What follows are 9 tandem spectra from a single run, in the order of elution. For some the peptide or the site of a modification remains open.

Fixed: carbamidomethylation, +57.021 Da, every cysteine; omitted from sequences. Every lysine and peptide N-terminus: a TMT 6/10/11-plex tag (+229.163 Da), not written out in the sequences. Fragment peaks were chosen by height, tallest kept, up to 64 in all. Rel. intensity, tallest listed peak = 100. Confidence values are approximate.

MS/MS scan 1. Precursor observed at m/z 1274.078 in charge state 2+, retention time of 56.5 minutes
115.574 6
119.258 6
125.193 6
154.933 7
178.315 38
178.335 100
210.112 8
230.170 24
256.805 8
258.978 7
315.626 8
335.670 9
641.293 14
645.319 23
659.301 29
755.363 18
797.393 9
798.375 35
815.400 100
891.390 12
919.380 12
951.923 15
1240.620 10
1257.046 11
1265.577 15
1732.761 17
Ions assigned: 815.40: y6, 798.38: y6-NH3, 230.17: cleaved tag, 645.32: b3, 1732.76: b12, 1265.58: prec-NH3(2+), 951.92: y15(2+), 641.29: int. PEERE, 797.39: y6-H2O
Top hit: WNDNCPSWNTIDPEERER (60%) or none of these (40%)

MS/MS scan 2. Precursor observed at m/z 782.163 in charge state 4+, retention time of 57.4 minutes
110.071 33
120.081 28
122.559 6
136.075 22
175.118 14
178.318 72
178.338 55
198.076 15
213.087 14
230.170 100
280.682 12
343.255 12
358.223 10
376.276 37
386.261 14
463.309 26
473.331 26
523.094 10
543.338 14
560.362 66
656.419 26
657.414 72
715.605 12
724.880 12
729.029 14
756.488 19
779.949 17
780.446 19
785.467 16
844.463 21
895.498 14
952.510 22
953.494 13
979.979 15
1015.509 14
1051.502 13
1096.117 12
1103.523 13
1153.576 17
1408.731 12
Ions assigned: 230.17: cleaved tag, 560.36: y3, 376.28: y1, 463.31: y2, 656.42: b4, 952.51: b13(2+), 844.46: b11(2+), 780.45: b10(2+) iso1, 779.95: b10(2+), 1153.58: b18-NH3(2+), 785.47: b5, 1015.51: b7, 543.34: b3, 280.68: y3(2+), 343.26: b1
Top hit: LEAIEDDSVKETDSSSASAATPSK (90%)
Bonds covered: 11 of 23

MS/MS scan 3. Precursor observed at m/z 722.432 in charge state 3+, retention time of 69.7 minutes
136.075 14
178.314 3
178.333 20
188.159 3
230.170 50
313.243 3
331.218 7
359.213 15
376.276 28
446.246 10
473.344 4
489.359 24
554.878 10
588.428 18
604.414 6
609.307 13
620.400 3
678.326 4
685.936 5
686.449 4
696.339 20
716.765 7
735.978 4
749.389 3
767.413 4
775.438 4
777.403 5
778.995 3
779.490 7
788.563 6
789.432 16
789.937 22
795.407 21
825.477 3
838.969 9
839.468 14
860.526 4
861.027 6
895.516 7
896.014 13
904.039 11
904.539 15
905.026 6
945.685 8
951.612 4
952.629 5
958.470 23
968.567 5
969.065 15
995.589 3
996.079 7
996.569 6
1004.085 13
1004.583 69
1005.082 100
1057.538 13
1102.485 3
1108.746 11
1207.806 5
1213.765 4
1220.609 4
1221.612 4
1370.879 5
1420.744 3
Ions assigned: 230.17: cleaved tag, 376.28: y1, 489.36: y2, 958.47: b6, 789.94: b9(2+) iso1, 795.41: b5, 696.34: b4, 588.43: y3, 789.43: b9(2+), 359.21: b1, 904.54: y11(2+) iso1, 136.08: Imm-Y, 839.47: b10(2+) iso1, 896.01: b11(2+) iso1, 1057.54: b7, 609.31: b3, 904.04: y11(2+), 1108.75: y5, 554.88: y5(2+), 446.25: b2, 838.97: b10(2+), 945.69: y4, 716.77: prec-NH3(3+), 331.22: a1, 895.52: b11(2+), 604.41: y6(2+), 861.03: y10(2+) iso1, 685.94: y7(2+), 1370.88: y7, 1207.81: y6, 777.40: b5-H2O, 678.33: b4-H2O, 1221.61: b8 iso1, 860.53: y10(2+), 1220.61: b8, 473.34: y4(2+), 767.41: a5, 779.00: y9(2+), 620.40: int. VYK
Top hit: ESYSVYVYKVLK (99%)
Bonds covered: 11 of 11

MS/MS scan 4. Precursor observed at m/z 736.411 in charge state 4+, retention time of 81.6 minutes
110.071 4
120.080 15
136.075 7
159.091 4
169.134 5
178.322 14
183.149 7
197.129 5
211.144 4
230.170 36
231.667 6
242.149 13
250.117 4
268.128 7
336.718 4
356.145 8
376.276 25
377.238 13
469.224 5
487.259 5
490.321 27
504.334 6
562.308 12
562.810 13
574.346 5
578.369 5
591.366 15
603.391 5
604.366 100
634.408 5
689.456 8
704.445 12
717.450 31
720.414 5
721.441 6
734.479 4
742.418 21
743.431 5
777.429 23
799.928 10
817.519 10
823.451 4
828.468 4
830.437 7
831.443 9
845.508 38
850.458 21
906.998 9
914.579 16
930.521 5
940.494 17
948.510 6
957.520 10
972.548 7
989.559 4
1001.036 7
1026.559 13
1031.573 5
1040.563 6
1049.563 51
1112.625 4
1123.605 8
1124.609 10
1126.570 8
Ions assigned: 604.37: b3, 1049.56: y14(2+), 845.51: b5, 230.17: cleaved tag, 717.45: b4, 490.32: b2, 376.28: y1, 777.43: y5, 742.42: y8(2+), 850.46: y10(2+), 940.49: y6, 591.37: y3, 120.08: Imm-F, 377.24: b1, 242.15: int. LQ, 799.93: y9(2+), 957.52: y12(2+), 907.00: y11(2+), 689.46: a4, 1126.57: y7, 136.08: Imm-Y, 1001.04: y13(2+), 1040.56: y14-H2O(2+), 948.51: y12-H2O(2+), 504.33: y2, 720.41: y4, 1112.63: b8-H2O, 159.09: Imm-W
Top hit: FINLQPSTLTDKWYGESQK (99%)
Bonds covered: 18 of 18

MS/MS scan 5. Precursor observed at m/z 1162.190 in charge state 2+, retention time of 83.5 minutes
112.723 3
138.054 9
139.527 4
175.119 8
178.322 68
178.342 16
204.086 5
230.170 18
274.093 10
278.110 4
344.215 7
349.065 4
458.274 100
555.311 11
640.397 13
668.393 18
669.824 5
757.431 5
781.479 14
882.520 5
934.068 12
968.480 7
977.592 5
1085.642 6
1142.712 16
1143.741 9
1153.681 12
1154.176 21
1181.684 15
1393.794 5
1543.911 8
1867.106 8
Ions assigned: 458.27: y4, 1154.18: prec-NH3(2+) iso1, 230.17: cleaved tag, 668.39: b5, 1142.71: y8, 1181.68: b10, 781.48: b6, 640.40: a5, 1153.68: prec-NH3(2+), 555.31: b4, 175.12: y1, 344.22: b2, 977.59: b8-H2O, 882.52: b7
Top hit: GGPNIITLADIVKDPVSR (90%)
Bonds covered: 8 of 17

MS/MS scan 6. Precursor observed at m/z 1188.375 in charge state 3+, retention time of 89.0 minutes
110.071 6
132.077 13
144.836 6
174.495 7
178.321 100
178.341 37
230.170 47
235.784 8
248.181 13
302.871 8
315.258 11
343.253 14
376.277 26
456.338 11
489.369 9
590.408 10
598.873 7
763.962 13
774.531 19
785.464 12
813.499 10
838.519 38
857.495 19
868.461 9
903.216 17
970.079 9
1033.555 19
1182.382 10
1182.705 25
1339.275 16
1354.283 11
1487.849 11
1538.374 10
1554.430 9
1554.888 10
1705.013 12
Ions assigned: 230.17: cleaved tag, 838.52: y11(2+), 376.28: y1, 1182.71: prec-NH3(3+), 857.50: b7, 774.53: y5, 343.25: b1, 763.96: b11(2+), 315.26: a1, 456.34: b2, 813.50: b12(2+), 1182.38: prec-H2O(3+), 590.41: y3, 489.37: y2, 598.87: b8-H2O(2+)
Top hit: ILTGGADKNVVVFDKSSEQILATLK (90%)
Bonds covered: 10 of 24

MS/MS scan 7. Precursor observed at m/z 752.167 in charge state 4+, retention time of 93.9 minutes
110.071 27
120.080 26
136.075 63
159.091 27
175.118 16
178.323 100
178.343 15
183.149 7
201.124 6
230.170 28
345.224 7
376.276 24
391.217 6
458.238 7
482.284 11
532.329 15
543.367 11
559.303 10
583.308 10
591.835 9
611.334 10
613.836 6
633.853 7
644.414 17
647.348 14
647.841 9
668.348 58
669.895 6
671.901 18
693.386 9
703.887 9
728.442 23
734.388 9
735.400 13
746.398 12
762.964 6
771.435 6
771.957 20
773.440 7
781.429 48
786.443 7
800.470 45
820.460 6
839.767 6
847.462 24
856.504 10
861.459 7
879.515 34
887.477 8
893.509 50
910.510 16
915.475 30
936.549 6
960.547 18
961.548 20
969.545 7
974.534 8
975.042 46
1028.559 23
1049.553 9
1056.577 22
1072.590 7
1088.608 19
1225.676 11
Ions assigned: 136.08: Imm-Y, 668.35: y6, 893.51: b12(2+), 781.43: y7, 975.04: b13(2+), 800.47: b11(2+), 230.17: cleaved tag, 110.07: Imm-H, 159.09: Imm-W, 728.44: b9(2+), 1056.58: b14(2+), 771.96: b10(2+), 671.90: b8(2+), 644.41: b4, 175.12: y1, 482.28: y4, 543.37: b3, 856.50: b6, 345.22: y3, 201.12: int. IS, 391.22: y7(2+)
Top hit: SLLTPDKEISGWYYLLGEHLGR (99%)
Bonds covered: 15 of 21

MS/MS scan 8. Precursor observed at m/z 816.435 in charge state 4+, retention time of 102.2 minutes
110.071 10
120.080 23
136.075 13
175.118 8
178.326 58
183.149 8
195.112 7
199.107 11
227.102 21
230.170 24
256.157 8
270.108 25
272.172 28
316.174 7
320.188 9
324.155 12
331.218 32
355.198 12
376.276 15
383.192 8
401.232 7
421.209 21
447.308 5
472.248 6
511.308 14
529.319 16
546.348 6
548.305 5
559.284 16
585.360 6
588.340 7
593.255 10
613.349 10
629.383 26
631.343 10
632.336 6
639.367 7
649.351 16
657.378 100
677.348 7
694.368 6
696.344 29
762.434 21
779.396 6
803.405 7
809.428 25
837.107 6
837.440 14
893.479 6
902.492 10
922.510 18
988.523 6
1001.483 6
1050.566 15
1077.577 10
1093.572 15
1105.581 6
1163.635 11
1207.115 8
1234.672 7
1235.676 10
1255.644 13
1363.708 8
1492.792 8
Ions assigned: 657.38: b4, 331.22: b1, 696.34: y6, 272.17: y2, 629.38: a4, 270.11: int. PGD, 809.43: y7, 230.17: cleaved tag, 421.21: int. PPPE, 227.10: int. PE, 922.51: y8, 529.32: b3, 559.28: y5, 1093.57: y20(2+), 1050.57: y9, 837.44: y23(3+) iso1, 511.31: b3-H2O, 324.16: int. PPE, 199.11: int. PT, 1163.64: y10, 110.07: Imm-H, 1077.58: b8, 902.49: y16(2+), 593.26: int. PPEPGD, 1235.68: y11 iso1, 175.12: y1, 1492.79: y13, 383.19: int. PGDL, 195.11: int. PP, 1234.67: y11, 639.37: b4-H2O, 837.11: y23(3+), 472.25: y4, 893.48: y16-H2O(2+)
Top hit: TPTQPPPEPGDLPTIEEALQIIHSAEPR (99%)
Bonds covered: 17 of 27

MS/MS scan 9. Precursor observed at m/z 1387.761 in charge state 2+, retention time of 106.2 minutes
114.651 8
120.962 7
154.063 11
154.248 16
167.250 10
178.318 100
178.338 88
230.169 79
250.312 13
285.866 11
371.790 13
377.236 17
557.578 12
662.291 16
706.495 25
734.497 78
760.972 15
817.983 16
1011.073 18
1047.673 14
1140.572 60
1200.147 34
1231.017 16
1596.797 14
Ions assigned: 230.17: cleaved tag, 734.50: b2, 1140.57: y10, 1011.07: b14(2+), 377.24: b1, 817.98: b10(2+), 1596.80: y14
Top hit: FKPFTVEIVDSVEAYATMLR (90%)
Bonds covered: 5 of 19

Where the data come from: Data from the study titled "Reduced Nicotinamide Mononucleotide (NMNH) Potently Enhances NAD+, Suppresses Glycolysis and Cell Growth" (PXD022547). Sample origin: Homo sapiens. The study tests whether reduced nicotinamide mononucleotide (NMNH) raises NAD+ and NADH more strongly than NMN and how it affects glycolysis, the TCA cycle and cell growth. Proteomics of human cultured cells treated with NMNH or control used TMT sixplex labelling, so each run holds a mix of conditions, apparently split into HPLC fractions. Experimental condition: material: cultured cells. Proteolytic enzyme: trypsin. Run on Orbitrap Fusion Lumos, fragmented with HCD.